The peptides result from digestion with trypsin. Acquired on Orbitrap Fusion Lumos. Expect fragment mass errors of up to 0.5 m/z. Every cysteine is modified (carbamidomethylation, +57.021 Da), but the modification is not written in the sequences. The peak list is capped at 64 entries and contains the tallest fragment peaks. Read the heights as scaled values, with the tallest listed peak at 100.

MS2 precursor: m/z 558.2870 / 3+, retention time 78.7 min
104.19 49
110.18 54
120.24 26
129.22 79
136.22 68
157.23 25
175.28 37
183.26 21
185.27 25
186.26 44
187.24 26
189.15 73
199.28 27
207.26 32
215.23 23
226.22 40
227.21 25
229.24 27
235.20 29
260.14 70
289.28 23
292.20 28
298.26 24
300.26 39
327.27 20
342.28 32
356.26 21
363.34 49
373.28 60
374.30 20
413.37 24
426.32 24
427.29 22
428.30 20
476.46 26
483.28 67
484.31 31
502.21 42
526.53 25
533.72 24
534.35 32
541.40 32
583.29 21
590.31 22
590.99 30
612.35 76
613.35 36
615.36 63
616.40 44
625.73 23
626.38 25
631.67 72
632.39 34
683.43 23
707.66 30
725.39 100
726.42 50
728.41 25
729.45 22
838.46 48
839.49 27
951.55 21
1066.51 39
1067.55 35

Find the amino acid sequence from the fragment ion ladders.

Charge 3+ and m/z 558.2870 put the neutral mass of the precursor at 1671.839 Da.

y series from the C-terminal end, starting value H2O + H+ (19.018):
y1 175.28: +156.26 = R
y ion 289.28: +114.00 = perhaps N, or G + G
y ion 426.32: +137.04 = H
y ion 483.28: +56.96 = G
y ion 612.35: +129.07 = E
y ion 725.39: +113.04 = L/I
y ion 838.46: +113.07 = L/I
y ion 951.55: +113.09 = L/I
y ion 1066.51: +114.96 = D
Final y -> MH+: 606.34 = a gap (residues unknown)

From the N-terminus, the b series, with one proton (1.007) as its origin:
b2 189.15: +188.14 = a gap that could be G + M, or S + T
b3 260.14: +70.99 = A

Between the cleavages of b 260.14 and y 1066.51, by the precursor mass: 347.20 = a gap (residues unknown)

Sequence with mass gaps: (188.14 Da)A(347.20 Da)DLLLEGH(114.00 Da)R. L = Leu or Ile.

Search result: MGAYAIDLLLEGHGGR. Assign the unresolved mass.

MG accounts for the 188.14 gap (calc. 188.062).
YAI accounts for the 347.20 gap (calc. 347.185).
GG accounts for the 114.00 gap (calc. 114.043).
Whole peptide: calculated 1671.840 Da, measured 1671.839.

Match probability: 99%
Fragment annotation:
mz,ion
175.28,y_1 +R
289.28,y_3 +GG
426.32,y_4 +H
483.28,y_5 +G
612.35,y_6 +E
725.39,y_7 +L
363.34,y_7(2+)
838.46,y_8 +L
951.55,y_9 +L
476.46,y_9(2+)
1066.51,y_10 +D
533.72,y_10(2+)
356.26,y_10(3+)
625.73,y_12(2+) +AI
707.66,y_13(2+) +Y
189.15,b_2 +MG
260.14,b_3 +A
157.23,y_1-H2O
215.23,y_2-NH3
615.36,b_12-H2O(2+)
590.31,y_11(2+) or b_6-NH3
104.19,Imm-M
110.18,Imm-H
136.22,Imm-Y
613.35,y_6+i
726.42,y_7+i
839.49,y_8+i